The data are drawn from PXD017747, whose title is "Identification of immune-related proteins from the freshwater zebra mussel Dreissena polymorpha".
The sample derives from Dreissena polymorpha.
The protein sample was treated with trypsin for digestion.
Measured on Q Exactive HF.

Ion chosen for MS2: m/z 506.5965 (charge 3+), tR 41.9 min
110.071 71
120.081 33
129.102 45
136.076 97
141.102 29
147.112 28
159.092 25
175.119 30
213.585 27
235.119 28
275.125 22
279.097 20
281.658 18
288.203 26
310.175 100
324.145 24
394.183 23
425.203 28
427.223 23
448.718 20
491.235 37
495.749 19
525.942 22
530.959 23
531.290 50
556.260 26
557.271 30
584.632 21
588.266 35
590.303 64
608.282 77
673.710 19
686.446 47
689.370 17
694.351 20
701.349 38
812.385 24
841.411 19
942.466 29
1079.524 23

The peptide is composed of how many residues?
A total of 13 residues.

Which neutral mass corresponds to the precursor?
1516.768 Da = 3 × (m/z − 1.00728).

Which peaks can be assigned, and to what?
m/z 147.11: y_1
m/z 310.18: y_2
m/z 425.20: y_3
m/z 588.27: y_4
m/z 701.35: y_5
m/z 590.30: b_6
m/z 689.37: b_7
m/z 129.10: y_1-H2O
m/z 812.39: y_6-NH3
m/z 394.18: HNAA internal
m/z 491.24: PHNAA internal
m/z 110.07: immonium H
m/z 136.08: immonium Y

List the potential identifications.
{"VPHNAAVQIYDYK": "99%"}

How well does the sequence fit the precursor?
The theoretical m/z is 506.5964, which gives an error of +0.2 ppm.

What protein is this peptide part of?
Major vault protein (DPMN_006608, A0A9D4MVN2), residues 462 to 474 (shared; other genes: 1).

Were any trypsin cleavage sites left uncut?
There are none.